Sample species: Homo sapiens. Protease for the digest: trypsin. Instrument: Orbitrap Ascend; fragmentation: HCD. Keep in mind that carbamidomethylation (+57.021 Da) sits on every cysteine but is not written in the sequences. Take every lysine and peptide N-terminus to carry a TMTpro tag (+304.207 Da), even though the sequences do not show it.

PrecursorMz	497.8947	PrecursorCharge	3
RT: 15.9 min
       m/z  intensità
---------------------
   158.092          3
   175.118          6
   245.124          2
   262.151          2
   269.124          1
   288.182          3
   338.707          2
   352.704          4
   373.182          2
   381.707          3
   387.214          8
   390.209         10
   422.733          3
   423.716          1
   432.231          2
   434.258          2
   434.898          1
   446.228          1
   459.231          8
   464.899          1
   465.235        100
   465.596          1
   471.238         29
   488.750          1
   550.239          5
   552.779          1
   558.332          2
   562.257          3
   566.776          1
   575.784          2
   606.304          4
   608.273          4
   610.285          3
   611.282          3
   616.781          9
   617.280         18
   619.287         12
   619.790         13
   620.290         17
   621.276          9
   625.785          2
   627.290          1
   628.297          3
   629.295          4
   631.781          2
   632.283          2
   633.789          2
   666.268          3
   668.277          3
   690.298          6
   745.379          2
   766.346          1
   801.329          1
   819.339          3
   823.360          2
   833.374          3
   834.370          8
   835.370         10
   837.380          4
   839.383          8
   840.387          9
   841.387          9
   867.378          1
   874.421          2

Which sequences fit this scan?
* NRES(+79.97)ACQSR: confident

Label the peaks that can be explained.
ion	m/z
y1	175.12
y2	262.15
y3	390.21
y4	550.24
y5	621.28
b2 2+	288.18
b3 2+	352.70
y1-NH3	158.09
y2-NH3	245.12
y3-NH3	373.18
y6-H3PO4	690.30
y7-H3PO4	819.34
b2-NH3	558.33
b4-H3PO4 2+	387.21
b5-H3PO4 2+	422.73
b7-H3PO4 2+	566.78
precursor-H3PO4 3+	465.24

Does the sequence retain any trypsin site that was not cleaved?
1, on the C-terminal side of R2.

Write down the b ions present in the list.
b2 and b3.

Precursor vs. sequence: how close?
Calculation gives m/z 497.8947, hence an error of +0.1 ppm.

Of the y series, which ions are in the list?
y1, y2, y3, y4 and y5.